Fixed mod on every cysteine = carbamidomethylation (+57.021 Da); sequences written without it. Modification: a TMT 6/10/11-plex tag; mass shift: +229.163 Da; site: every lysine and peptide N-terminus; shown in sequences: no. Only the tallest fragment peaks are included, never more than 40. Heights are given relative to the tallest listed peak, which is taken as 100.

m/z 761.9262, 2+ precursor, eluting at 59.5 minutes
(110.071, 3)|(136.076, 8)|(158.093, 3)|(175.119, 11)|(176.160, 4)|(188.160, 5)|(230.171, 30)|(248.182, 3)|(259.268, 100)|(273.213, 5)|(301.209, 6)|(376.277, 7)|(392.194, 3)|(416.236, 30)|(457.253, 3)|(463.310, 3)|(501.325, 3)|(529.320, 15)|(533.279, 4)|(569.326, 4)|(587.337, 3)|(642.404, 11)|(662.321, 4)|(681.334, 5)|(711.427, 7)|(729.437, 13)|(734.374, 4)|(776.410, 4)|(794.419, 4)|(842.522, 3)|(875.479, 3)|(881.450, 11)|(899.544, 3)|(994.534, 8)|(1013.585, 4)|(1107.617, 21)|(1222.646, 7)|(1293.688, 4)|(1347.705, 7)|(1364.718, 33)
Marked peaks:
| m/z | ion |
|---|---|
| 136.076 | Y immonium |
| 158.093 | y1-NH3 |
| 175.119 | y1 |
| 230.171 | tag ion |
| 273.213 | a1 |
| 301.209 | b1 |
| 392.194 | y3-NH3 |
| 416.236 | b2 |
| 501.325 | a3 |
| 529.320 | b3 |
| 642.404 | b4 |
| 681.334 | y7 |
| 711.427 | b5-H2O |
| 729.437 | b5 |
| 776.410 | y8-H2O |
| 794.419 | y8 |
| 842.522 | b6 |
| 881.450 | y9 |
| 899.544 | b7 |
| 994.534 | y10 |
| 1013.585 | b9 |
| 1107.617 | y11 |
| 1222.646 | y12 |
Match: ADLISIGGGTYAR
Posterior probability: 99%
Modifications: only the fixed ones
Elemental formula: C64[13C]4H112N17[15N]O21
Precursor error: +1.6 ppm
Matched intensity: 53%
Backbone bonds with an ion: 9 of 12
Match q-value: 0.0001
Protein's organism: Bacillus subtilis
Measured neutral mass: 1521.838 Da
Residues the ladder does not order: T10-A12

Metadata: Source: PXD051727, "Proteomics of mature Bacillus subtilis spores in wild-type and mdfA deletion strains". The sample was sourced from Bacillus subtilis PY79. Conditions of this sample: strain: PY79; material: mature spores; extract: high pH reversed-phase peptide fraction; fraction: 4. The protease used was trypsin. The instrument in this experiment was Orbitrap Fusion.